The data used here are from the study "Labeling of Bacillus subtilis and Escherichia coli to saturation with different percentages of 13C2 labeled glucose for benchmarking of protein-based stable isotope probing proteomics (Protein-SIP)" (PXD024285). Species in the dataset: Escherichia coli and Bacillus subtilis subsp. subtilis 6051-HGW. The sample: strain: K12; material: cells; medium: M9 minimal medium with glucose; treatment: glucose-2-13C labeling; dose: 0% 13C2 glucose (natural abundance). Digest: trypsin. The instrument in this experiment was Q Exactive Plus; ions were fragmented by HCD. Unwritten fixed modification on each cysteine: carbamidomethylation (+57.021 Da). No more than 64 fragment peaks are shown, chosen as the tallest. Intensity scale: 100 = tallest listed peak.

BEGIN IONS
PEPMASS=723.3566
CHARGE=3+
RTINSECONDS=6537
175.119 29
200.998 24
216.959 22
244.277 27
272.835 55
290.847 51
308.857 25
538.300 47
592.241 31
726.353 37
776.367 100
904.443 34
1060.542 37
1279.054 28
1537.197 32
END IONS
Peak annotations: 175.119 -> y1 +R, 592.241 -> y5, 776.367 -> y7 +AI, 904.443 -> y8 +Q, 538.300 -> b5, 1060.542 -> b11-H2O
Likeliest peptide: (pyro)-QKQGIPLDAGSWQAICDAAR
Probability correct: 0.90
PTMs: cyclisation to pyroglutamate on the N-terminus
Molecular formula: C93H146N28O30S
Calculated monoisotopic mass: 2167.0480 Da
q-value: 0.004
Residues the ladder does not order: Q1-I5, P6-W12, A14-I15, C16-A19